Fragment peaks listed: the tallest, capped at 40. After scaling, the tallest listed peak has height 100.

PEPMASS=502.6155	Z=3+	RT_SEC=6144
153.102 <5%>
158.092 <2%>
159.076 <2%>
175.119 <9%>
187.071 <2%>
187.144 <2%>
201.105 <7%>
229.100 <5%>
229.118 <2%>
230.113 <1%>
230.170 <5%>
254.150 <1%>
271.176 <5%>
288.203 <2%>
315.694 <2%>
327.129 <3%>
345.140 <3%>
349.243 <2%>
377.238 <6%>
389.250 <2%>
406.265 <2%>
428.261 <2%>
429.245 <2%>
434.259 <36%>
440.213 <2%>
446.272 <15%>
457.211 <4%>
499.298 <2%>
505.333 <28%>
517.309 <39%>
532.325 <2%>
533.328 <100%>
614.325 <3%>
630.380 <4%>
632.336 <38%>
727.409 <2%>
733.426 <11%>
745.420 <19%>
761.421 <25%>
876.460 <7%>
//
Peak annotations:
y1+: 175.12
y2+: 288.20
y3+: 389.25
y4+: 446.27
y5+: 517.31
y6+: 632.34
y7+: 745.42
y8+: 876.46
b1+: 377.24
b2+: 434.26
b3+: 533.33
b4+: 630.38
b5+: 761.42
y1-NH3+: 158.09
y2-NH3+: 271.18
y4-H2O+: 428.26
y4-NH3+: 429.25
y5-H2O+: 499.30
y6-H2O+: 614.33
y7-H2O+: 727.41
a1+: 349.24
a2+: 406.27
a3+: 505.33
a5+: 733.43
GT internal: 159.08
DA internal: 187.07
PM-CO internal: 201.11
PM internal: 229.10
LD internal: 229.12
AGT internal: 230.11
GVP internal: 254.15
DAGT internal: 345.14
PMLD internal: 457.21
cleaved tag: 230.17
Peptide call: [TMT6plex]-FGVPMLDAGTIR, high, 99%
PTMs: a TMT 6/10/11-plex tag on the N-terminus; Elemental formula: C65[13C]4H113N16[15N]O18S; Monoisotopic mass: 1504.8275 Da; Intensity explained: 96%; Backbone bonds with an ion: 11 of 11; Source protein: LP03547p (Srlp, Q9VG69); Residues whose order the peaks leave open: none

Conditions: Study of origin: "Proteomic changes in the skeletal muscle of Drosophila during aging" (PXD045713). The sample was taken from Drosophila melanogaster. Proteins were digested with trypsin. The fragmentation method was HCD, and the measurements were made on Orbitrap Fusion.